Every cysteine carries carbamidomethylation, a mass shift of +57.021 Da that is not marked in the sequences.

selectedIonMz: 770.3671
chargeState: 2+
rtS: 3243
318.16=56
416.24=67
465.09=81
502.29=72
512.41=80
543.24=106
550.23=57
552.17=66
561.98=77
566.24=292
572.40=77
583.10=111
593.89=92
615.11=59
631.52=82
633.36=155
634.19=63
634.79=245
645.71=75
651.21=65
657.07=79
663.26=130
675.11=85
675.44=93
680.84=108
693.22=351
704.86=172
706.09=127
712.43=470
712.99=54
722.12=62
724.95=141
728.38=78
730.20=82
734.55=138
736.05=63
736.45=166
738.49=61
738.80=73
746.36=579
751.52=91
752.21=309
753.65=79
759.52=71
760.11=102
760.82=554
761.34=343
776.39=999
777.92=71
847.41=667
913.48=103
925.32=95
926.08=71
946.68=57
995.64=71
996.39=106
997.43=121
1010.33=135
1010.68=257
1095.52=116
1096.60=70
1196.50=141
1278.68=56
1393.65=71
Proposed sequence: ITEGEYAPITM(ox)NGK (confidence 99%)
Formula: C66H106N16O24S
Monoisotopic mass: 1538.7287 Da
Error: -5.8 ppm
Matched intensity: 42%
Bond coverage: 9 of 13
Source protein: Beta-ketoacyl-[acyl-carrier-protein] synthase III (AB1Y20_017635, A0AB34JN96)
Location: 143-156
Species: Prymnesium parvum
Measured neutral mass: 1538.720 Da
Residues the ladder does not order: I1-T2, G4-E5, P8-I9, N12-G13
Fragment annotation: 318.16 [y3] | 465.09 [y4] | 502.29 [a5] | 566.24 [y5] | 663.26 [y12^2] | 693.22 [b6] | 704.86 [y13-18^2] | 746.36 [b7-18] | 761.34 [precursor-18^2] | 776.39 [y7] | 847.41 [y8] | 1010.33 [y9] | 1196.50 [y11] | 1393.65 [b13]

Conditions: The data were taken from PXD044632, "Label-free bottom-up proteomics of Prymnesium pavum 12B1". Taxonomy: Prymnesium parvum. Conditions of this sample: strain: 12B1; material: lyophilized cell pellet; extract: tryptic peptides (urea/SDS lysate). Proteins were subjected to digestion with trypsin. Run on Orbitrap Fusion, fragmented with CID. Fragment tolerance: 0.5 m/z.